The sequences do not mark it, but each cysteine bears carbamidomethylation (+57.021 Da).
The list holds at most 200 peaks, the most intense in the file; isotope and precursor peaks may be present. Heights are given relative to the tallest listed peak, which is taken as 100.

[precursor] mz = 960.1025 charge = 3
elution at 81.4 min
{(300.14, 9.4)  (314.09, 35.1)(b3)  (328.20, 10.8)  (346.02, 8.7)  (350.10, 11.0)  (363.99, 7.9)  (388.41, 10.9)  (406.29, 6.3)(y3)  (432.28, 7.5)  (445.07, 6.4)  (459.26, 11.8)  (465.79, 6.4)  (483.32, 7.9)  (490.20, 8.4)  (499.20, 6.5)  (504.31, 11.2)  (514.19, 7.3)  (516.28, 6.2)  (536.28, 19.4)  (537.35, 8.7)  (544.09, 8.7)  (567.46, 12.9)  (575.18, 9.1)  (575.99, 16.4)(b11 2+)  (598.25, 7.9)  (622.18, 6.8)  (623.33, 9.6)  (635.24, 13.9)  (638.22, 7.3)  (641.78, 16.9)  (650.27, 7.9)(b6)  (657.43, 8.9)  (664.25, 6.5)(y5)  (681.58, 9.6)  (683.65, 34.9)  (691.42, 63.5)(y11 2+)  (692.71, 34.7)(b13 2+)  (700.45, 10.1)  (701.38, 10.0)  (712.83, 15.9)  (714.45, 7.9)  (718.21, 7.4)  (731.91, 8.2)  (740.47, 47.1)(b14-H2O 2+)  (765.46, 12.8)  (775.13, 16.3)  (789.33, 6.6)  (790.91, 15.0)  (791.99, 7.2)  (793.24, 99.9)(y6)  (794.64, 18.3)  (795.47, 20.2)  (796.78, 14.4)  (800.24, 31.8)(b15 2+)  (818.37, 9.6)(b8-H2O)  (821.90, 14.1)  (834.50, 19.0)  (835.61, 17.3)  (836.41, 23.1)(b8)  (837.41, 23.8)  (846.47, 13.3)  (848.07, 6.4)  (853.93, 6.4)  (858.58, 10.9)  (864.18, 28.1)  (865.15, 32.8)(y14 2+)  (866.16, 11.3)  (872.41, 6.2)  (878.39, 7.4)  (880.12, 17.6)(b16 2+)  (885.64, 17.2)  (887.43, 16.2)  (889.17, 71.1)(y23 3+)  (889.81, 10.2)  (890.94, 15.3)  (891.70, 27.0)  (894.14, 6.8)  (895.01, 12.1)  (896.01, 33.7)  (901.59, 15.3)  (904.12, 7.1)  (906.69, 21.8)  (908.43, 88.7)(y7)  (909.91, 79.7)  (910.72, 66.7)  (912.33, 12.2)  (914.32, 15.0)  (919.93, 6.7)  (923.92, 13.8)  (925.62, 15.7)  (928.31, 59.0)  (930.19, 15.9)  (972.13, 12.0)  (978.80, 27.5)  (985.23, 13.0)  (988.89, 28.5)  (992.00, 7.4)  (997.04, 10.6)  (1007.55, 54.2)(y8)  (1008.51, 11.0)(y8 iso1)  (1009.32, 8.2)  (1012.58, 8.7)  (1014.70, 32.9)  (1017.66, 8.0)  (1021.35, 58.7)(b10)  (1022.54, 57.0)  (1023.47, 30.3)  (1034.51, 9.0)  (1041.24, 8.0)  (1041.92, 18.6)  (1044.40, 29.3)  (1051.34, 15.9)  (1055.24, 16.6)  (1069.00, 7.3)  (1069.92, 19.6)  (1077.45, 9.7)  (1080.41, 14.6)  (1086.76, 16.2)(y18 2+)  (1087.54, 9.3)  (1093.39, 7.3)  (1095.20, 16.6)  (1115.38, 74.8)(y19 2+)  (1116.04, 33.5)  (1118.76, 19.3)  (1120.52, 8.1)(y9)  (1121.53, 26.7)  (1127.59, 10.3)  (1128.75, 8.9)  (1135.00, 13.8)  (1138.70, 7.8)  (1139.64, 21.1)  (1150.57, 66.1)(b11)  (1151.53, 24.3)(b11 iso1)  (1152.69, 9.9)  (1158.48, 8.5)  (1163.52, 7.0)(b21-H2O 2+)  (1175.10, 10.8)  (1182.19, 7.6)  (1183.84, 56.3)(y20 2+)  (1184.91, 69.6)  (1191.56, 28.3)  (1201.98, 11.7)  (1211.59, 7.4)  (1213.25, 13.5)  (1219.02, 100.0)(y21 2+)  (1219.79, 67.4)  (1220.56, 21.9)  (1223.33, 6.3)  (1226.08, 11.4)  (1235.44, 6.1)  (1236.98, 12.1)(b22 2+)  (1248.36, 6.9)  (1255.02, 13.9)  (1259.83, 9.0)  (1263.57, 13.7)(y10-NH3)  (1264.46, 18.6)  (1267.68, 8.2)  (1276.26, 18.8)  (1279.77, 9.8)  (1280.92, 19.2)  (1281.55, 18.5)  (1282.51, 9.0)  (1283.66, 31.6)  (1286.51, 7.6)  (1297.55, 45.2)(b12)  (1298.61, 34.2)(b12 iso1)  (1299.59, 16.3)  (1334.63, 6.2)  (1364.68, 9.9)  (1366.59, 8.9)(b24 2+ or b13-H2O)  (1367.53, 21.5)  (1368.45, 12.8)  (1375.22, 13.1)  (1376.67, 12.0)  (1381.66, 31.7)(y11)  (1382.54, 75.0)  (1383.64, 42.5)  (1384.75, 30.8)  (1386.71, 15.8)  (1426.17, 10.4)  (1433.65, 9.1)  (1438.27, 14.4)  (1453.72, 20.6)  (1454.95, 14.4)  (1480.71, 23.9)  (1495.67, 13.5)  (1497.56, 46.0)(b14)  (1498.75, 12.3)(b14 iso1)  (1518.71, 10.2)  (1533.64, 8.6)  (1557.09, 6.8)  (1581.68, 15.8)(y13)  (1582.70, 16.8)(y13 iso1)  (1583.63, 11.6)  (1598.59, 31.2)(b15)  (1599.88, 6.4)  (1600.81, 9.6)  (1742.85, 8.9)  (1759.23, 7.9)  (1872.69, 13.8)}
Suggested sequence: (fo)-ADVQAHGEGQEFSITCLVDEEEMKK [70%]

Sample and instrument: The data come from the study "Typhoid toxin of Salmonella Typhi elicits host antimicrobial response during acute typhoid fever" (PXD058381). The sample under study is from Homo sapiens. Recorded for this sample: material: blood plasma, immunodepleted of 14 abundant proteins. Proteolysis: trypsin. The mass spectrometer used was LTQ Orbitrap Elite, with CID as the fragmentation method. Fragment masses are of low resolution, good to about 0.5 m/z.